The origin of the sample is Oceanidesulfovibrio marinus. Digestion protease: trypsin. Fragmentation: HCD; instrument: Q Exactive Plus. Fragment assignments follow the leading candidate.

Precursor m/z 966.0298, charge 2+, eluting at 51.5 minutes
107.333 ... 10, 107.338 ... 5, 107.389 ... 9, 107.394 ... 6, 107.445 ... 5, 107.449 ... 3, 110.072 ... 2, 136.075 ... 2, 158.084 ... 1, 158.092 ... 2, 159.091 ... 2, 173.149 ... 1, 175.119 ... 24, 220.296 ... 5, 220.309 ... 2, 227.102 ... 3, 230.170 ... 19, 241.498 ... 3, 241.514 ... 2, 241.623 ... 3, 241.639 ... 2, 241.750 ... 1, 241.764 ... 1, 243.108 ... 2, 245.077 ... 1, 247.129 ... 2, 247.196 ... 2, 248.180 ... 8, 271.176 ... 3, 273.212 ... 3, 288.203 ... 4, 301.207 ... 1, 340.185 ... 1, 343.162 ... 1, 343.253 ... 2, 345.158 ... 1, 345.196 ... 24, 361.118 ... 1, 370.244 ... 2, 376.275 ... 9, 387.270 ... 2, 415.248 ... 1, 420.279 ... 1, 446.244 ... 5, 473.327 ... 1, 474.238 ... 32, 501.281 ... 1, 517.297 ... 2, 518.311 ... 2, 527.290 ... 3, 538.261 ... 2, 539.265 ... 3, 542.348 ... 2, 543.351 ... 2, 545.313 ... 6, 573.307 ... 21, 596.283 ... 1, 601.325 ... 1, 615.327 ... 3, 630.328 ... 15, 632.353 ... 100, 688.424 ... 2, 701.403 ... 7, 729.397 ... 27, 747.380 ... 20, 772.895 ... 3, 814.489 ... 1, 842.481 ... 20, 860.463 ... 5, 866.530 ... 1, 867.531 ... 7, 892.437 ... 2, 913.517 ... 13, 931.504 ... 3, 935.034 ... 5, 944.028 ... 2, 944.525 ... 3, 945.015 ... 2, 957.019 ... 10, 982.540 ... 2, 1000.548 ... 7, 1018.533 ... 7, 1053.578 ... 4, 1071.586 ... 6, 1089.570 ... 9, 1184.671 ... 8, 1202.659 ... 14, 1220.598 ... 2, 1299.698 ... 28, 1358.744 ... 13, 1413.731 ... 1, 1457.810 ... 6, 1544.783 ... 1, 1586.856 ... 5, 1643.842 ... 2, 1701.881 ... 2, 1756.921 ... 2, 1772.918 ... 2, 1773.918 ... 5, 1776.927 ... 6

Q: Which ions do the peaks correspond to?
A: y(1)-NH3 158.092, y(1) 175.119, cleaved tag 230.170, y(2)-NH3 271.176, y(2) 288.203, internal-LN(deam)N 343.162, internal-NMV 345.158, b(1) 345.196, internal-N(deam)NM 361.118, y(3)-NH3 370.244, y(3) 387.270, a(2) 446.244, b(2) 474.238, y(4)-NH3 501.281, y(4) 518.311, a(3) 545.313, b(3) 573.307, y(5)-NH3 615.327, b(4) 630.328, y(5) 632.353, a(5) 701.403, b(5) 729.397, y(6) 747.380, a(6) 814.489, b(6) 842.481, y(7) 860.463, b(7) 913.517, y(8) 931.504, p-H2O++ 957.019, b(8)-H2O 982.540, b(8) 1000.548, y(9) 1018.533, b(9)-H2O 1053.578, b(9) 1071.586, y(10) 1089.570, b(10) 1184.671, y(11) 1202.659, b(11) 1299.698, y(13) 1358.744, b(12) 1413.731, y(14) 1457.810, b(13) 1544.783, y(15) 1586.856, b(14) 1643.842, b(15) 1756.921

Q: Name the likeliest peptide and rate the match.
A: (tmt)-DEVGVLASALN(deam)NMVLR - secure

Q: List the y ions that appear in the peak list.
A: y1, y2, y3, y4, y5, y6, y7, y8, y9, y10, y11, y13, y14 and y15.

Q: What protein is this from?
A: HAMP domain-containing protein (E8L03_10470, A0ABX6NFI5), residues 370 to 385; it is shared, with other genes numbering 1.

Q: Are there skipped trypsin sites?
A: None were missed.